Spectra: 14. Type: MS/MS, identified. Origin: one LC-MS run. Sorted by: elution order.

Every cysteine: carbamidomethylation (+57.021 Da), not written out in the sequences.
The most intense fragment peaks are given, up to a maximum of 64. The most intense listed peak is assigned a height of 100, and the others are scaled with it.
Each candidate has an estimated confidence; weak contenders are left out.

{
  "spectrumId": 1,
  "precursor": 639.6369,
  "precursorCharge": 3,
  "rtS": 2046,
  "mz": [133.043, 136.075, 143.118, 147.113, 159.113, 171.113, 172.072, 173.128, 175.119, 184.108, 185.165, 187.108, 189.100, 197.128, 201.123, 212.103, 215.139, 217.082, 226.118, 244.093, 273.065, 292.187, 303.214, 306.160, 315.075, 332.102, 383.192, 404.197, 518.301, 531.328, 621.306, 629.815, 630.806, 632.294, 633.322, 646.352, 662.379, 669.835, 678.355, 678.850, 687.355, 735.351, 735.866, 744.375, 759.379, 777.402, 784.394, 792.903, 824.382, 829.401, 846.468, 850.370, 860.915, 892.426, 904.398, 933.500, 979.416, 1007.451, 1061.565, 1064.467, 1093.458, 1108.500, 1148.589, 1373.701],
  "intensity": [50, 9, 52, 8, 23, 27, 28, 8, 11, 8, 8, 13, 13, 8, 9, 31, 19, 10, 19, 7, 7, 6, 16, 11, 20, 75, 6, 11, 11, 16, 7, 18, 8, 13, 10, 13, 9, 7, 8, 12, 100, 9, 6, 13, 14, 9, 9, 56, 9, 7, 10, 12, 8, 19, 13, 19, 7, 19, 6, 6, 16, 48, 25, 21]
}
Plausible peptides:
1. NGCPNPQSQSSIDLDRK selected as M+1, probability 0.99
Modified residues: only the fixed ones; Formula: C76H126N26O30S; Theoretical neutral mass: 1914.8854 Da; Protein: Uncharacterized protein (GL50803_0010808, A8BAZ8)
Peaks accounted for:
y12(2+): 687.355
b3: 332.102
y14(2+): 792.903
imm(C(cam)): 133.043
internal PN: 212.103
b2: 172.072
y10: 1148.589
y12: 1373.701
b3-NH3: 315.075
internal PQ: 226.118
y8: 933.500
y16-H2O(2+): 892.426
y2: 303.214
y4: 531.328
y5: 646.352
y13(2+): 744.375
y12-H2O(2+) M+1: 678.850
y7: 846.468
internal SI: 201.123
y14-NH3(2+): 784.394
internal PN-CO: 184.108
y12-H2O(2+): 678.355
y1: 147.113
internal SI-CO: 173.128
y13-NH3(2+): 735.866
y9: 1061.565

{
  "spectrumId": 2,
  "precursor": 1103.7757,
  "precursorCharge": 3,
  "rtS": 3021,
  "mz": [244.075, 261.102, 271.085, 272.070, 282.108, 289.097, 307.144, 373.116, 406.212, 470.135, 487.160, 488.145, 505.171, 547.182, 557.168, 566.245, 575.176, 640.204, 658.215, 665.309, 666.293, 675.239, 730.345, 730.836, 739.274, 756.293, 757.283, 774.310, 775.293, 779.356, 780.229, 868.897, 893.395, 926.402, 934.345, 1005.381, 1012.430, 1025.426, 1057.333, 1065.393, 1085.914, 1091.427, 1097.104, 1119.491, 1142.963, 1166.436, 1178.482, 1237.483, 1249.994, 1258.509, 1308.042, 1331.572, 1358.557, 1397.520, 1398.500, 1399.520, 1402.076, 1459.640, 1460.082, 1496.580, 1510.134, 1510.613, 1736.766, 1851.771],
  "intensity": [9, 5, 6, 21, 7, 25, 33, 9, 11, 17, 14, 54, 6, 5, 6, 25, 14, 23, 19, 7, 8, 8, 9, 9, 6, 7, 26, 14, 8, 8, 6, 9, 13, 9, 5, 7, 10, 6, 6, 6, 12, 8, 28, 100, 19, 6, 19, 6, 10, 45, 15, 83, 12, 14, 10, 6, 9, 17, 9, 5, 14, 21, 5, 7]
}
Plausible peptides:
1. QCTDSTVCATCGDDNYKPDPENNVCVCK selected as M+2, probability 0.99
Modified residues: only the fixed ones; Formula: C129H203N39O53S5; Theoretical neutral mass: 3306.2992 Da; Protein: High cysteine membrane protein (GL50803_0017476, A8BFC1)
Peaks accounted for:
y9: 1119.491
y11: 1331.572
b4-NH3: 488.145
y21(2+): 1258.509
y2: 307.144
precursor-H2O(3+): 1097.104
y4: 566.245
b2: 289.097
b2-NH3: 272.070
y20(2+): 1178.482
y19(2+): 1142.963
y12: 1459.640
y22(2+): 1308.042
b5-NH3: 575.176
b4-H2O: 487.160
y26(2+): 1510.134
b7-H2O: 774.310
y7: 893.395
b19-H2O(2+): 1085.914
y23(2+): 1358.557
y3: 406.212
y17(2+): 1012.430
y21-NH3(2+): 1249.994
y24(2+): 1402.076
b3-NH3: 373.116
y12(2+): 730.345
y15(2+): 926.402
y14(2+): 868.897
b6-H2O: 675.239
y11(2+): 666.293
b7-NH3: 775.293
y6: 779.356
y5: 665.309
b9-H2O: 1005.381
y15: 1851.771
b2-H2O: 271.085
b4: 505.171
b8-H2O: 934.345
y14: 1736.766
a2: 261.102

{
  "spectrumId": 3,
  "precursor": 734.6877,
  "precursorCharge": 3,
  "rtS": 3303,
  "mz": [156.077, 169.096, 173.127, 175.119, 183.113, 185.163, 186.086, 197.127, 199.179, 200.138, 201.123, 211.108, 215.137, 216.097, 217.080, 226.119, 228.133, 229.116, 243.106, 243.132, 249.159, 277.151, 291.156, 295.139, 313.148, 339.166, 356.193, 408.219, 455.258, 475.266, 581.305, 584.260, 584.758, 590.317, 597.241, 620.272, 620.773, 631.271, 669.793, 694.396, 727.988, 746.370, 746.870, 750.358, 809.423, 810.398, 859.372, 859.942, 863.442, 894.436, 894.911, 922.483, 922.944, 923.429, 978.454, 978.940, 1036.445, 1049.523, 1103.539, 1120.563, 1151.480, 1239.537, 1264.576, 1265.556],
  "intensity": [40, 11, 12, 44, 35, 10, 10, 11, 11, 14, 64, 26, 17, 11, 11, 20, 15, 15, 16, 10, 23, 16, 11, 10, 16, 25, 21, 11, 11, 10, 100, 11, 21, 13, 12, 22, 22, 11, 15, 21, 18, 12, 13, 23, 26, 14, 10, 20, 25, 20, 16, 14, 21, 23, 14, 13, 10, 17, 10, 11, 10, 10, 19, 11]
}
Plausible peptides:
1. LEDSHHYSQAAVLCTLGSGR selected as M+1, probability 0.90
Modified residues: only the fixed ones; Formula: C92H145N29O32S; Theoretical neutral mass: 2200.0331 Da; Protein: Intraflagellar transport protein 172 (GL50803_0017105, A8BJ87)
Peaks accounted for:
y1: 175.119
y8: 863.442
y7: 750.358
b11(2+) M+1: 620.773
b11(2+): 620.272
b10(2+): 584.758
a2: 215.137
y15(2+): 810.398
y6: 590.317
b10-NH3: 1151.480
b2: 243.132
b11: 1239.537

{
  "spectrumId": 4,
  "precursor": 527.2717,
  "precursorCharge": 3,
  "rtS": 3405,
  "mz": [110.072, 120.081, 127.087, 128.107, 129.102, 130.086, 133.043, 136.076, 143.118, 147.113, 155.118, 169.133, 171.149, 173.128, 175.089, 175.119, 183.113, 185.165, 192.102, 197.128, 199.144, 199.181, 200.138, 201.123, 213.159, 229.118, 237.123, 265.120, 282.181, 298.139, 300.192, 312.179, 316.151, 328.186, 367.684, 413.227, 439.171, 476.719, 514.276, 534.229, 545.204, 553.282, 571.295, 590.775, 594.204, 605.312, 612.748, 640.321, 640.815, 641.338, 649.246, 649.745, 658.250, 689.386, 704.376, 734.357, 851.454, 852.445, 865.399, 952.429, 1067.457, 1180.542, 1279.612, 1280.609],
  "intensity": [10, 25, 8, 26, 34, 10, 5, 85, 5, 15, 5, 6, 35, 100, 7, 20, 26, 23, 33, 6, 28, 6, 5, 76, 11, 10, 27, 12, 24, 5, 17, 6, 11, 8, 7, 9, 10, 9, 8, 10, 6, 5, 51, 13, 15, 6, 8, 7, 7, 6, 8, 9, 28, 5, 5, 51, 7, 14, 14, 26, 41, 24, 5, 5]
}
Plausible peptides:
1. VTVVLDSMYGTTHR selected as M+1, probability 0.99
Modified residues: none; Formula: C68H111N19O22S; Theoretical neutral mass: 1577.7872 Da; Protein: A-type flavoprotein (GL50803_0010358, E2RTY8)
Peaks accounted for:
a2: 173.128
imm(Y): 136.076
b2: 201.123
y5: 571.295
y6: 734.357
y9: 1067.457
internal VV-CO: 171.149
internal VV: 199.144
y8: 952.429
b2-H2O: 183.113
y10: 1180.542
b3-H2O: 282.181
internal VL-CO: 185.165
y1: 175.119
b3: 300.192
y7: 865.399
y10(2+): 590.775
internal VL: 213.159
internal LDS: 316.151
y9(2+): 534.229
imm(H): 110.072
internal LD: 229.118
y8(2+): 476.719
y3: 413.227
y4: 514.276
internal VLD: 328.186
y6(2+): 367.684
y2: 312.179
y11 M+1: 1280.609
y5-H2O: 553.282
y11: 1279.612
internal LDS-H2O: 298.139

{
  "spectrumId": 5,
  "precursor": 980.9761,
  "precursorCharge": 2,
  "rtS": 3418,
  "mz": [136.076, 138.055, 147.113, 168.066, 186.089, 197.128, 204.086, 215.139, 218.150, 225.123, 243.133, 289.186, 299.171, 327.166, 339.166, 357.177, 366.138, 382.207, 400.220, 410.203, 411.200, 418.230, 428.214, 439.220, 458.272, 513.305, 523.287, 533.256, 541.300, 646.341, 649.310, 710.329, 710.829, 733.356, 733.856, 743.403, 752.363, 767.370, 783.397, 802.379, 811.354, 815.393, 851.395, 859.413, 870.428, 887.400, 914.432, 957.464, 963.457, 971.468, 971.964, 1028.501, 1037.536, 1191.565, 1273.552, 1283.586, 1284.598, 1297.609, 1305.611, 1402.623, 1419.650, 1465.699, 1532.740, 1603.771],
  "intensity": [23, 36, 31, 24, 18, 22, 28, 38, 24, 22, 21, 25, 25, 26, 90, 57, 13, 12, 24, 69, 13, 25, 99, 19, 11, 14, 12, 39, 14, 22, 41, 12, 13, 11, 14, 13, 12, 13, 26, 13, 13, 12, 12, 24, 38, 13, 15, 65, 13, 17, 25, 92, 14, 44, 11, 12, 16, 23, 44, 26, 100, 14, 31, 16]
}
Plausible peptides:
1. EINALNNYASSHIDEAAK selected as M+1, probability 0.99
Modified residues: none; Formula: C83H130N24O31; Theoretical neutral mass: 1958.9334 Da; Protein: Vacuolar ATP synthase subunit G (GL50803_0014660, A0A644F2C9)
Peaks accounted for:
y13: 1419.650
b4: 428.214
y10: 1028.501
b3-H2O: 339.166
b4-H2O: 410.203
y9: 957.464
b3: 357.177
y11: 1191.565
y12: 1305.611
y5: 533.256
y8: 870.428
a2: 215.139
y14: 1532.740
y1: 147.113
y13-NH3: 1402.623
y7: 783.397
y3: 289.186
y4: 418.230
internal INA: 299.171
precursor-NH3(2+): 971.964
y16(2+): 859.413
y4-H2O: 400.220
y2: 218.150
imm(Y): 136.076
b2-H2O: 225.123
y6: 646.341
b2: 243.133
internal NA: 186.089
precursor-H2O(2+): 971.468
y15: 1603.771
b8-H2O: 914.432
b5: 541.300
a5: 513.305
y13(2+) M+1: 710.829
b7-NH3: 752.363
y13(2+): 710.329
b5-H2O: 523.287

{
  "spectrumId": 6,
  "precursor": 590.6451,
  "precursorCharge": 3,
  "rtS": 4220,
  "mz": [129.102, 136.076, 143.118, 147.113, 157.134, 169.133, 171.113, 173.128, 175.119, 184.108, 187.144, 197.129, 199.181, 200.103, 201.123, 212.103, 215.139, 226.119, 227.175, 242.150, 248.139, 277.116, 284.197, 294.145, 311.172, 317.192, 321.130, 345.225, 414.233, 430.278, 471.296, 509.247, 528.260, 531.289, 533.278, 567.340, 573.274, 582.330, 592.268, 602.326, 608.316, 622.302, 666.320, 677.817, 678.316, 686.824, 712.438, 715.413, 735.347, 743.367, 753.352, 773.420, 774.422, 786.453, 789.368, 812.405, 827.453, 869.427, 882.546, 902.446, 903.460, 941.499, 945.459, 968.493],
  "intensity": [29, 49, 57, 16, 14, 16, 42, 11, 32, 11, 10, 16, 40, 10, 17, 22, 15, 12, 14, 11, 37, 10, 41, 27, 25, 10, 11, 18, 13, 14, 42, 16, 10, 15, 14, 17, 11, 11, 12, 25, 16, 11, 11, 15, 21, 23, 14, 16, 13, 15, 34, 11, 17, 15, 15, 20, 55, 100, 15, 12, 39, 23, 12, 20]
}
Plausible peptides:
1. GILIENGMNPYHLAAR selected as M+1, probability 0.99
Modified residues: none; Formula: C78H125N23O22S; Theoretical neutral mass: 1767.9090 Da; Protein: Ankyrin repeat protein 1 (GL50803_0014254, A8BPT0)
Peaks accounted for:
a2: 143.118
y7: 827.453
imm(Y): 136.076
b2: 171.113
b3: 284.197
y1: 175.119
y12(2+): 686.824
y8: 941.499
y12-NH3(2+): 678.316
y5: 567.340
y13(2+): 743.367
y12-H2O(2+): 677.817
y4: 430.278
y7(2+): 414.233
y11(2+): 622.302
y3: 317.192
y9-NH3(2+): 528.260

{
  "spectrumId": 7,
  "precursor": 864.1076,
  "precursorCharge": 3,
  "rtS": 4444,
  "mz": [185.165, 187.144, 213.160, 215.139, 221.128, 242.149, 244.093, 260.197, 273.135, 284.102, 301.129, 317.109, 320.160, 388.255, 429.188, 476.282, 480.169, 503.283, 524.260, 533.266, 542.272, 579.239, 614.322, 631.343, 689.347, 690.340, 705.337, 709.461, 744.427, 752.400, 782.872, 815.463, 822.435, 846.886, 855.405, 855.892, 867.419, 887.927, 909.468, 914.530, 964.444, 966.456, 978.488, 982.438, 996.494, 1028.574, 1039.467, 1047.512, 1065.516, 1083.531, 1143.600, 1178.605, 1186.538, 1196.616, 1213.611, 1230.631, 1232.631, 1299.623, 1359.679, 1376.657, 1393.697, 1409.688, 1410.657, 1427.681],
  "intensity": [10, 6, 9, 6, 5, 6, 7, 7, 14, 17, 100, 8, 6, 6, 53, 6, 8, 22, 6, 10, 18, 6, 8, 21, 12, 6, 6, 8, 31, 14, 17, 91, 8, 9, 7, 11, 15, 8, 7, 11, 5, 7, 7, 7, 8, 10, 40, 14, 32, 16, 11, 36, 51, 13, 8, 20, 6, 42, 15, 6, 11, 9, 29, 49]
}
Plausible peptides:
1. LVTLHEESSSIYSDNVALQDQIK selected as M+1, probability 0.99
Modified residues: none; Formula: C112H181N29O41; Theoretical neutral mass: 2588.2970 Da; Protein: Ankyrin repeat protein 1 (GL50803_0041212, A0A644EYT1)
Peaks accounted for:
y7: 815.463
b11-H2O: 1178.605
b10-H2O: 1065.516
y6: 744.427
y4: 503.283
y5: 631.343
y11: 1230.631
b10(2+): 542.272
b10: 1083.531
b12: 1359.679
b11: 1196.616
y12: 1393.697
y8: 914.530
y10: 1143.600
y9: 1028.574
a2: 185.165
b10-H2O(2+): 533.266
b2: 213.160
b16(2+): 887.927
b9: 996.494
internal SDN: 317.109
y11-NH3: 1213.611
internal YSDN: 480.169
b7: 822.435
internal QD: 244.093
b8: 909.468
y2: 260.197
b9-H2O: 978.488
internal TL-CO: 187.144
internal TL: 215.139
y12-NH3: 1376.657
y3: 388.255
internal LQ: 242.149

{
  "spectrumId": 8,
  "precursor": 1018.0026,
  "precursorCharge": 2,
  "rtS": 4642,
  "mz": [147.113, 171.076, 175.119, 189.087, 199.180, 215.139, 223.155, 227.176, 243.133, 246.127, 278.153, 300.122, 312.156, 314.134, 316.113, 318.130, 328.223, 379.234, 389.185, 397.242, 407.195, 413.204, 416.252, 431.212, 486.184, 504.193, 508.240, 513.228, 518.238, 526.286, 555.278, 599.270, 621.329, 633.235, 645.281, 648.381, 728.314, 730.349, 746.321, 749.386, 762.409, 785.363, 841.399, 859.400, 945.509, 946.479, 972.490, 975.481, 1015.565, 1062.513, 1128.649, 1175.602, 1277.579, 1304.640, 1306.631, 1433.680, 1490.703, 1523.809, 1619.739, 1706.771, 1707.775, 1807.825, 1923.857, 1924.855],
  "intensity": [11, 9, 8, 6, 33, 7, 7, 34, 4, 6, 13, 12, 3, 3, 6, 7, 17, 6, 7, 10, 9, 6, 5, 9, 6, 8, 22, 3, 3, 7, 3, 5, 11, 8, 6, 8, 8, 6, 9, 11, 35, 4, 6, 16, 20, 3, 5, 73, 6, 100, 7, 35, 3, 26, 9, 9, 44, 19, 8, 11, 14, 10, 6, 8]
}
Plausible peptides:
1. LITSEGEEISPEQLTEMK selected as M+1, probability 0.99
Modified residues: none; Formula: C86H144N20O34S; Theoretical neutral mass: 2032.9875 Da; Protein: Ankyrin repeat protein 1 (GL50803_0017551, A8BPT2)
Peaks accounted for:
y9: 1062.513
y8: 975.481
y13: 1490.703
y10: 1175.602
b2: 227.176
a2: 199.180
y11: 1304.640
y4: 508.240
b3: 328.223
b8: 859.400
y15 M+1: 1707.775
y2: 278.153
y6: 749.386
y5: 621.329
y1: 147.113
y15: 1706.771
y16: 1807.825
b4-H2O: 397.242
internal TS-H2O: 171.076
internal ITSE: 431.212
y12: 1433.680
y3: 407.195
y14: 1619.739
internal TSE: 318.130
y3-H2O: 389.185
internal IT: 215.139
b5-H2O: 526.286
internal EGE: 316.113
b8-H2O: 841.399
internal TS: 189.087
b9: 972.490
internal EI: 243.133
internal SPE: 314.134

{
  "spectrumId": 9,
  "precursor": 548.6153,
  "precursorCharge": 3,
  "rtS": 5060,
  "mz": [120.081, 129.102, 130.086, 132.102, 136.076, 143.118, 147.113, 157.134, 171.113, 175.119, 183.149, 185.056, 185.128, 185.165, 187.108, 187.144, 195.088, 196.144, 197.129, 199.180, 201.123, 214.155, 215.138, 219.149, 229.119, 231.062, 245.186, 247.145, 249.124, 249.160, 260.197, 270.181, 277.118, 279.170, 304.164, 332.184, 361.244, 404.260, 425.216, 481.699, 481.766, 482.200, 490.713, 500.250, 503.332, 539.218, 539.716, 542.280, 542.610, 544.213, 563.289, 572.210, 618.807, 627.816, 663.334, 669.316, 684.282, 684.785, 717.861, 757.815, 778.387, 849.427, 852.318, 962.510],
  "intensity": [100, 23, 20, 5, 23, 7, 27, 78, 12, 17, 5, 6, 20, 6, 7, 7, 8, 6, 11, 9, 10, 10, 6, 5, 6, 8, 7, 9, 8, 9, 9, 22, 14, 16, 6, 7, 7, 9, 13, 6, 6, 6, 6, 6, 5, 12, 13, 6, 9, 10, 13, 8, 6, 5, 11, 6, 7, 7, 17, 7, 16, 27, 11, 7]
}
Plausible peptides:
1. QLFEYLADCVTKR selected as M+1, probability 0.99
Modified residues: only the fixed ones; Formula: C73H115N19O22S; Theoretical neutral mass: 1641.8185 Da; Protein: Pyrophosphate--fructose 6-phosphate 1-phosphotransferase (GL50803_14993, E2RU81)
Peaks accounted for:
imm(F): 120.081
y7: 849.427
imm(Y): 136.076
y1: 175.119
y6: 778.387
y7(2+): 425.216
y9(2+): 563.289
a2: 214.155
precursor-NH3(3+): 542.610
y3: 404.260
y5(2+): 332.184
y8: 962.510
precursor-H2O(3+): 542.280
y10-H2O(2+): 618.807
b4-H2O: 500.250
y10(2+): 627.816
y4: 503.332

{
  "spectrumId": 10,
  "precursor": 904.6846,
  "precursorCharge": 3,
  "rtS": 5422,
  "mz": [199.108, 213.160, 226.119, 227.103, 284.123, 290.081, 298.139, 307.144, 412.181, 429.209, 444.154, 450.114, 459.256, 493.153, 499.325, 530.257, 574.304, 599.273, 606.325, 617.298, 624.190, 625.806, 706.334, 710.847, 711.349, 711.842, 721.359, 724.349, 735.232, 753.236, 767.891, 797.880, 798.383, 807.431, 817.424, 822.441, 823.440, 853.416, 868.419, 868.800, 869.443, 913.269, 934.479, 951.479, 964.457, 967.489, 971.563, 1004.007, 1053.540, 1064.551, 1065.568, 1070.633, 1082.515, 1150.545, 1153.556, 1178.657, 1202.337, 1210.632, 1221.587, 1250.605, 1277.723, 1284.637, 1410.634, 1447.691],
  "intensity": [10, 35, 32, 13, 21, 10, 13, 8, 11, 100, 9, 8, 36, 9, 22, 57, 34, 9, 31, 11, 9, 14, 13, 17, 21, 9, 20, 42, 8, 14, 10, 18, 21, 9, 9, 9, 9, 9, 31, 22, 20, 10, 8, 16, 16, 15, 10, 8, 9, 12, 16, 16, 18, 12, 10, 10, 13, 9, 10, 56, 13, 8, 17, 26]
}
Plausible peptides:
1. CCATMECCEVCPADVFDFPSGAK selected as M+1, probability 0.99
Modified residues: only the fixed ones; Formula: C110H167N29O39S6; Theoretical neutral mass: 2710.0300 Da; Protein: Ferredoxin Fd1, Fd2 (GL50803_009662, A8BZJ3)
Peaks accounted for:
y12: 1250.605
y5: 459.256
y8: 868.419
y6: 606.325
internal PAD: 284.123
y7: 721.359
y10: 1082.515
y13: 1410.634
y9: 967.489
b6: 753.236
y12(2+): 625.806
b9: 1202.337
y12-NH3(2+): 617.298
y11: 1153.556
b7: 913.269
internal CPAD: 444.154
b5: 624.190
b4: 493.153
b6-H2O: 735.232
internal ECC: 450.114

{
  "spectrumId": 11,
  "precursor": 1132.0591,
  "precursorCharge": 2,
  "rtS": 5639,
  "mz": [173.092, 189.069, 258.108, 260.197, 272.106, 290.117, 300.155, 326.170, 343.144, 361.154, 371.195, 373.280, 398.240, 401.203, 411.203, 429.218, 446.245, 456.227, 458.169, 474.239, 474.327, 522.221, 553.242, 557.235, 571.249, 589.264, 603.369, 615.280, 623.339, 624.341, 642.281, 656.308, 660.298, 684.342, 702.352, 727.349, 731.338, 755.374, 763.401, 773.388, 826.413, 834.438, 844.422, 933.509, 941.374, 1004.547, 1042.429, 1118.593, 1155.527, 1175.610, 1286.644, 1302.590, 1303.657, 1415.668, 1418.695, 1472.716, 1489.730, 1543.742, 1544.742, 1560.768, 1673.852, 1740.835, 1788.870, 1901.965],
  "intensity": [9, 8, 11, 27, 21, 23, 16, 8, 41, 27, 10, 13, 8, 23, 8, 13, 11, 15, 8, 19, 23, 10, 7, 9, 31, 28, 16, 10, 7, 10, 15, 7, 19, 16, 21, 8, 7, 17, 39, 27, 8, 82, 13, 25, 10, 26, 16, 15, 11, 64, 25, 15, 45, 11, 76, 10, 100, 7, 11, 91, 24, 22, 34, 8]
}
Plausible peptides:
1. GMTALDLAADQGNAVACETILK selected as M+1, probability 0.99
Modified residues: only the fixed ones; Formula: C94H160N26O34S2; Theoretical neutral mass: 2261.1032 Da; Protein: Ankyrin repeat protein 1 (GL50803_0017060, A8B820)
Peaks accounted for:
y14: 1489.730
y15: 1560.768
y7: 834.438
y13: 1418.695
y11: 1175.610
y12: 1303.657
b4-H2O: 343.144
y6: 763.401
y17: 1788.870
b6-H2O: 571.249
b6: 589.264
y2: 260.197
b8: 773.388
b4: 361.154
y9: 1004.547
y8: 933.509
y12-NH3: 1286.644
y16: 1673.852
b3: 290.117
internal TALD: 401.203
y4: 474.327
b3-H2O: 272.106
b7: 702.352
b5: 474.239
b8-H2O: 755.374
b7-H2O: 684.342
y5: 603.369
internal ALD: 300.155
b5-H2O: 456.227
y10: 1118.593
b9: 844.422
y3: 373.280
y15-NH3 M+1: 1544.742
a5: 446.245
internal AAD: 258.108
internal DLAA: 371.195
y14-NH3: 1472.716
internal TA: 173.092
b2: 189.069
y18: 1901.965
b9-H2O: 826.413
y15-NH3: 1543.742

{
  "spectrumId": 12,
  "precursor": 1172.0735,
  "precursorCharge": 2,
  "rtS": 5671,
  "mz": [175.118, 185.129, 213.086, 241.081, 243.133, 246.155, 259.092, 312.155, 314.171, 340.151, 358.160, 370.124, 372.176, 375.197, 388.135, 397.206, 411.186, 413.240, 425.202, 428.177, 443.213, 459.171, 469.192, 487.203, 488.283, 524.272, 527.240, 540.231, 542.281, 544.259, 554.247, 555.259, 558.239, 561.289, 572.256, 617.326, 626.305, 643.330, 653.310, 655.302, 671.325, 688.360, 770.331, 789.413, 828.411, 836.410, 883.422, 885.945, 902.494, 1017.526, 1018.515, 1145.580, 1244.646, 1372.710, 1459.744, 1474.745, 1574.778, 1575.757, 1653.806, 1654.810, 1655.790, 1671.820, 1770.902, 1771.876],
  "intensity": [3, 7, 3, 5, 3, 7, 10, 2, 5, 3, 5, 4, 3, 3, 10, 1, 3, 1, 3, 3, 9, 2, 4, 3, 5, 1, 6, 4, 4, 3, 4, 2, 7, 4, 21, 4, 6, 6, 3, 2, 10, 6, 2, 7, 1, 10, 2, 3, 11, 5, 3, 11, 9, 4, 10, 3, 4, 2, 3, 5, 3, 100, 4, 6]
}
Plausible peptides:
1. ALEEEVPDSQVQDLTAELEAR selected as M+1, probability 0.99
Modified residues: none; Formula: C98H160N26O40; Theoretical neutral mass: 2341.1285 Da; Protein: Ankyrin repeat protein 3 (GL50803_0061564, A0A644EY11)
Peaks accounted for:
y15: 1671.820
b5: 572.256
y10: 1145.580
y8: 902.494
y15(2+): 836.410
y13: 1459.744
internal EEE: 388.135
b6: 671.325
internal EE: 259.092
y11: 1244.646
b4: 443.213
y7: 789.413
y2: 246.155
b2: 185.129
a6: 643.330
y6: 688.360
b3: 314.171
y9: 1017.526
y4: 488.283
internal EEV: 358.160
y15-H2O M+1: 1654.810
internal EE-H2O: 241.081
internal EEE-H2O: 370.124
y12: 1372.710
y5: 617.326
b5-H2O: 554.247
y16: 1770.902
y14: 1574.778
internal LEE: 372.176
y3: 375.197
a5: 544.259
y15-H2O: 1653.806
y16(2+): 885.945
internal EEEV: 487.203
internal PDSQ: 428.177
b4-H2O: 425.202
internal EEV-H2O: 340.151
internal LE: 243.133
y1: 175.118
internal PD: 213.086
b6-H2O: 653.310
internal VPD: 312.155
internal PDSQVQ: 655.302

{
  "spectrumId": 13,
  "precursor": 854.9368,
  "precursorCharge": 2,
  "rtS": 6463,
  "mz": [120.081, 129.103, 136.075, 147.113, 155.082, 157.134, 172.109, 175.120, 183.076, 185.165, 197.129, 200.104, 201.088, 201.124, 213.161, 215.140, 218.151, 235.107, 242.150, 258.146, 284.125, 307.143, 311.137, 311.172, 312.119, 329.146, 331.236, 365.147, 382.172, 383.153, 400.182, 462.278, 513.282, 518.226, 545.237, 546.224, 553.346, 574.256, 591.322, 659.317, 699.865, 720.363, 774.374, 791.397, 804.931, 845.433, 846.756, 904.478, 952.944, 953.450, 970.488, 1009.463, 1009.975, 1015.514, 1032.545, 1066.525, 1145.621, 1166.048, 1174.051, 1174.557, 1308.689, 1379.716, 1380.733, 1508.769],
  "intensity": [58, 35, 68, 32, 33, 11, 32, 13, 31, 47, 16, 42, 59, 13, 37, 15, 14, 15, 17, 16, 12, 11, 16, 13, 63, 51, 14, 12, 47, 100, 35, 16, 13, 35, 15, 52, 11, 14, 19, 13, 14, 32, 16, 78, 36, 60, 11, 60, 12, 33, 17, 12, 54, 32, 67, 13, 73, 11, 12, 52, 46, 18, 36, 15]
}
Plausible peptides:
1. QAEAYIQIAEEMLAK selected as M+1, probability 0.99
Modified residues: none; Formula: C75H122N18O25S; Theoretical neutral mass: 1706.8549 Da; Protein: Alpha-snap (GL50803_0016521, A8BRX7)
Peaks accounted for:
b4-NH3: 383.153
y7: 791.397
y10: 1145.621
imm(Y): 136.075
y9: 1032.545
b3-NH3: 312.119
precursor-H2O(2+): 845.433
y8: 904.478
internal AE: 201.088
b5-NH3: 546.224
b3: 329.146
b4-H2O: 382.172
y11: 1308.689
b2: 200.104
b4: 400.182
y1-H2O: 129.103
a2: 172.109
y9-NH3: 1015.514
y1: 147.113
y6: 720.363
b2-NH3: 183.076
y5: 591.322
y12: 1379.716
b9-H2O: 970.488
internal IQ: 242.150
y4: 462.278
b3-H2O: 311.137
y7-NH3: 774.374
internal AY: 235.107
y13: 1508.769
b5-H2O: 545.237
y3: 331.236
y2: 218.151
y2-NH3: 201.124

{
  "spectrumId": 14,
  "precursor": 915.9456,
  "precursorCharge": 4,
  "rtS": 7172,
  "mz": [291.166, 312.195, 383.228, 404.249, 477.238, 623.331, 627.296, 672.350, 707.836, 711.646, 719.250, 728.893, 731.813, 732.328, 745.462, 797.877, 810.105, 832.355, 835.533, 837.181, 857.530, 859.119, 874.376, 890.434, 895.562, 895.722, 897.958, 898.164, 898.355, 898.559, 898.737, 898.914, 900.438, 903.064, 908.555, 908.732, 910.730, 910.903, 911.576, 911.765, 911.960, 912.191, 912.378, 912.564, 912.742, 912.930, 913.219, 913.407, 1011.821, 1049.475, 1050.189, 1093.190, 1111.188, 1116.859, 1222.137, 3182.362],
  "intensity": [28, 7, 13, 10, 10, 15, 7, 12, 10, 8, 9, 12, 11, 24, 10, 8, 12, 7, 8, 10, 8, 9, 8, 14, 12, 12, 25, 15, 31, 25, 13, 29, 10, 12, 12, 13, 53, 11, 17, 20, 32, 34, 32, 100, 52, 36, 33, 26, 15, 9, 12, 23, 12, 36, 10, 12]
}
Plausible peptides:
1. TPLAEDGSYDFEHVNALDLDLFNDHLEALISGK selected as M+2, probability 0.85
Modified residues: none; Formula: C163H244N40O56; Theoretical neutral mass: 3657.7475 Da; Protein: Uridine kinase (GL50803_0016549, A8BIZ7)
Peaks accounted for:
y3: 291.166
b4: 383.228
y13(2+): 728.893
y12(2+): 672.350
b13(2+): 731.813
y4: 404.249
b3: 312.195
b6: 627.296

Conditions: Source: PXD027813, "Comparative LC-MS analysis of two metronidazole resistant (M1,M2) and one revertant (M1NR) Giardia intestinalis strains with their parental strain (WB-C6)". The sample is from Giardia lamblia ATCC 50803. Experimental condition: material: trophozoite cells; medium: TYI-S-33; strain: WB-C6; genotype: parental, metronidazole sensitive. Peptides were produced with trypsin as the protease. Instrument = Q Exactive Plus; fragmentation = HCD.